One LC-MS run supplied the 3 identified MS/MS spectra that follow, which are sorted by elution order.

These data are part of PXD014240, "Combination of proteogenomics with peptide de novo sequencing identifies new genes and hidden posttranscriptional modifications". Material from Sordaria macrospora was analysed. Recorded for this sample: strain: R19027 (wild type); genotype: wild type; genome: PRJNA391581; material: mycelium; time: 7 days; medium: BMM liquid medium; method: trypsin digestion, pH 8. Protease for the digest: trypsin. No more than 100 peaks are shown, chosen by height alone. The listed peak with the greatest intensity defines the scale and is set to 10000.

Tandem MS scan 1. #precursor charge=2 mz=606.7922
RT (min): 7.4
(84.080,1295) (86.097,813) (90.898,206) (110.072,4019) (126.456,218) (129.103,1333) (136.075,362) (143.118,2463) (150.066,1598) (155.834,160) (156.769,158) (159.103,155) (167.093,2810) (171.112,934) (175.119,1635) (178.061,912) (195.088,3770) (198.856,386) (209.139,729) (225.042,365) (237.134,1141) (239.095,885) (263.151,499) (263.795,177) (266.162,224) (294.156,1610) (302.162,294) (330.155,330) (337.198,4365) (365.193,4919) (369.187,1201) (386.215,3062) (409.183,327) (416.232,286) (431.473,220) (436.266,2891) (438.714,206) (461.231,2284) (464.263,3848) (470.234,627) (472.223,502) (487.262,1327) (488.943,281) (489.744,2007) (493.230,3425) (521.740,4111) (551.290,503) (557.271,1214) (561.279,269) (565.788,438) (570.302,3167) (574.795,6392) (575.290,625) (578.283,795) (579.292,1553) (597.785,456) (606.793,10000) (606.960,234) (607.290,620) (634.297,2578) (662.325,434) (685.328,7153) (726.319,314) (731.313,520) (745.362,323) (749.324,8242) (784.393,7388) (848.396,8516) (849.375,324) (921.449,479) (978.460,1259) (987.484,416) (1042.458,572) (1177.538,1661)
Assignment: GLGHVDM[Oxidation]TPNR (prob. 0.99)
Share of listed intensity explained: 86%
Order not shown by the fragments: P9-N10
Marked peaks:
86.097: imm. L/I
110.072: imm. H
143.118: a2+
167.093: GH-CO internal
171.112: b2+
175.119: y1+
195.088: GH internal
209.139: HV-CO internal
237.134: HV internal
294.156: GHV internal
337.198: a4+
365.193: b4+
369.187: y3-NH3+
386.215: y3+
409.183: GHVD internal
436.266: a5+
461.231: y8-CH4SO++
464.263: b5+
470.234: y4-NH3+
487.262: y4+
489.744: y9-CH4SO++
493.230: y8++
521.740: y9++
551.290: a6+
561.279: b6-H2O+
570.302: y5-CH4SO+
574.795: precursor-CH4SO++
578.283: y10++
579.292: b6+
597.785: precursor-H2O++
606.793: precursor++
607.290: precursor++ M+1
634.297: y5+
662.325: b7-CH4SO+
685.328: y6-CH4SO+
726.319: b7+
731.313: y6-H2O+
749.324: y6+
784.393: y7-CH4SO+
848.396: y7+
921.449: y8-CH4SO+

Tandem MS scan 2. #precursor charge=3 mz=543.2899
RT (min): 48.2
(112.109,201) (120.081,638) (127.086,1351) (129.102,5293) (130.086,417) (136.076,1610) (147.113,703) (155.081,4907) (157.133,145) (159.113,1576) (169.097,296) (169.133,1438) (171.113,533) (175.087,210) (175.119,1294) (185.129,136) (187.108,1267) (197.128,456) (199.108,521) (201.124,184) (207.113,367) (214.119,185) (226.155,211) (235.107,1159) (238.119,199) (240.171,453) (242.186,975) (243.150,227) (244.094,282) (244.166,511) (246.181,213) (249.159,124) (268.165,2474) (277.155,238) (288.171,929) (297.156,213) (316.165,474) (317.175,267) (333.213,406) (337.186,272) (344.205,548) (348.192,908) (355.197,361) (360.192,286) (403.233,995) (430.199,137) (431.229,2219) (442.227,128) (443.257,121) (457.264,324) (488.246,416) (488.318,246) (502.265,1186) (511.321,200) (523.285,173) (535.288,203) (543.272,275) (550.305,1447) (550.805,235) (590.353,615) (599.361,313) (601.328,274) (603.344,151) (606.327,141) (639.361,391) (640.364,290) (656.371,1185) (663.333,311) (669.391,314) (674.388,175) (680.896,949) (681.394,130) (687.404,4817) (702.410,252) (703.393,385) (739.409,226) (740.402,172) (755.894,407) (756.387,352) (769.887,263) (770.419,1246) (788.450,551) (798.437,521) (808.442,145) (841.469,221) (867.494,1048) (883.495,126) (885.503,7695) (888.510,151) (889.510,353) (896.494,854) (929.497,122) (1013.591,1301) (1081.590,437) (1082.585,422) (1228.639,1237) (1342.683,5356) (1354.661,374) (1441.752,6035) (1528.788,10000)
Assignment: VSVNEWGVRLPSER (prob. 0.99)
Share of listed intensity explained: 37%
Order not shown by the fragments: G7-R9, P11-E13
Marked peaks:
159.113: a2+
169.097: b2-H2O+
175.119: y1+
187.108: b2+
268.165: b3-H2O+
457.264: y8++
488.246: y4+
550.305: y9++
550.805: y9++ M+1
601.328: y5+
663.333: y11-NH3++
740.402: y6-NH3+
755.894: y13-H2O++
756.387: y13-NH3++
896.494: y8-NH3+
1081.590: y9-H2O+
1082.585: y9-H2O+ M+1
1228.639: y10+
1342.683: y11+
1441.752: y12+
1528.788: y13+

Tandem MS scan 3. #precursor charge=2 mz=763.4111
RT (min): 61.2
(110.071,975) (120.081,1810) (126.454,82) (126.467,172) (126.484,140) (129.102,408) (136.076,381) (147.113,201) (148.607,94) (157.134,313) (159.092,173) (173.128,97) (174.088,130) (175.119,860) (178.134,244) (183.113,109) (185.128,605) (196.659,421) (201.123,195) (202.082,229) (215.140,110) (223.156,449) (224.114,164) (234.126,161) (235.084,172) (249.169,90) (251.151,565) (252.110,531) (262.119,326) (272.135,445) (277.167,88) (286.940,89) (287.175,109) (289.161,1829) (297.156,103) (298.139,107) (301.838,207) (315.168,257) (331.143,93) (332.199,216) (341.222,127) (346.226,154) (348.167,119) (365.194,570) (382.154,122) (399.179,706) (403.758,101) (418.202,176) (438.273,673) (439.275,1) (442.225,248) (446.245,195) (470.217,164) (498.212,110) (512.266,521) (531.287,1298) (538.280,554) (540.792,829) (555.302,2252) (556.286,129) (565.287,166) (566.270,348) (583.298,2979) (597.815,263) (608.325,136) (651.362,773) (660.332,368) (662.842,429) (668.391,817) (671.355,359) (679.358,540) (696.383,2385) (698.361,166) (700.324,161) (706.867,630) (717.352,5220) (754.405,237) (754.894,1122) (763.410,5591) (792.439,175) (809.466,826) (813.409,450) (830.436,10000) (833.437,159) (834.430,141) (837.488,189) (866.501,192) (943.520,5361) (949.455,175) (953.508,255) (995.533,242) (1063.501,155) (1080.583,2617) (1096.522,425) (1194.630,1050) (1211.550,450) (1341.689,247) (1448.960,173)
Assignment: LAFNHILGELENR (prob. 0.99)
Share of listed intensity explained: 85%
Order not shown by the fragments: none
Marked peaks:
110.071: imm. H
120.081: imm. F
157.134: a2+
175.119: y1+
185.128: b2+
223.156: HI-CO internal
224.114: NH-CO internal
234.126: FN-CO internal
251.151: HI internal
252.110: NH internal
262.119: FN internal
272.135: y2-NH3+
289.161: y2+
332.199: b3+
365.194: NHI internal
399.179: FNH internal
418.202: y3+
446.245: b4+
470.217: AFNH internal
531.287: y4+
540.792: y9++
555.302: a5+
565.287: b5-H2O+
566.270: b5-NH3+
583.298: b5+
597.815: y10++
660.332: y5+
662.842: y11-NH3++
668.391: a6+
671.355: y11++
679.358: b6-NH3+
696.383: b6+
698.361: y12-NH3++
700.324: y6-NH3+
706.867: y12++
717.352: y6+
754.405: precursor-H2O++
754.894: precursor-NH3++
763.410: precursor++
792.439: b7-NH3+
809.466: b7+
813.409: y7-NH3+
830.436: y7+
943.520: y8+
995.533: b9+
1080.583: y9+
1194.630: y10+
1341.689: y11+